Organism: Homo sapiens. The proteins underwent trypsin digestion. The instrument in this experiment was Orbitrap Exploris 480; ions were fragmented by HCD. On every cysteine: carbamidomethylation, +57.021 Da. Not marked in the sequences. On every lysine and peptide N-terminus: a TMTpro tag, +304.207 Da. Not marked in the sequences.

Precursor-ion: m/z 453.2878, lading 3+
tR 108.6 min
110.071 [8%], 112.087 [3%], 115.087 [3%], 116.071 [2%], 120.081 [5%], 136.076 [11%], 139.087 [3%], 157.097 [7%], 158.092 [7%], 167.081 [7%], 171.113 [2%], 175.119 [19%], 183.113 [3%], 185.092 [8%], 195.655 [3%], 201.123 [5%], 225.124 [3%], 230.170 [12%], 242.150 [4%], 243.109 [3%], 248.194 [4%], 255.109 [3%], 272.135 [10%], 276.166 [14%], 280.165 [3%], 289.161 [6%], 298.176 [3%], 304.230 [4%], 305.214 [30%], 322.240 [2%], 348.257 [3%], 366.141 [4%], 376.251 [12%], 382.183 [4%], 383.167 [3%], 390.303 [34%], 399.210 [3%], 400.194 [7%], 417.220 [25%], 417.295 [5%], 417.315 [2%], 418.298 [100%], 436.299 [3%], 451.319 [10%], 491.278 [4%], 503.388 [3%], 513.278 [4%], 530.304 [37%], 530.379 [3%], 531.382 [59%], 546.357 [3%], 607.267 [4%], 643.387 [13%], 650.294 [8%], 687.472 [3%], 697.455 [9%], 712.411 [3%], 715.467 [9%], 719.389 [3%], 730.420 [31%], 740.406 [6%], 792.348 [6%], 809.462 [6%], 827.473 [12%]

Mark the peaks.
y1 +R 175.119
y2 +N 289.161
y3 +Q 417.220
y4 +L 530.304
y5 +L 643.387
y6 +S 730.420
y7 +P 827.473
b1 +I 418.298
b2 +L 531.382
b4 +PS 715.467
y1-NH3 158.092
y2-NH3 272.135
y3-H2O 399.210
y3-NH3 400.194
y4-NH3 513.278
y6-H2O 712.411
y7-H2O 809.462
b4-H2O 697.455
a1 390.303
a2 503.388
a4 687.472
int(PS-CO) 157.097
int(PS-H2O) 167.081
int(SL-H2O) 183.113
int(PS) 185.092
int(SL) 201.123
int(LQ) 242.150
int(QN) 243.109
int(LPS-H2O) 280.165
int(LPS) 298.176
imm R-NH3 112.087
cleaved tag 305.214

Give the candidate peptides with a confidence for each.
ILPSLLQNR
Assignment confidence: 99%

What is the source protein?
Nesprin-2 (SYNE2, Q8WXH0), residues 4800 to 4808.

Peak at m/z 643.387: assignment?
mz=643.387; ion=y5; description=the last 5 residues (LLQNR), charge 1+

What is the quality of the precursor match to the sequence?
The computed m/z is 453.2877; the error is therefore +0.1 ppm.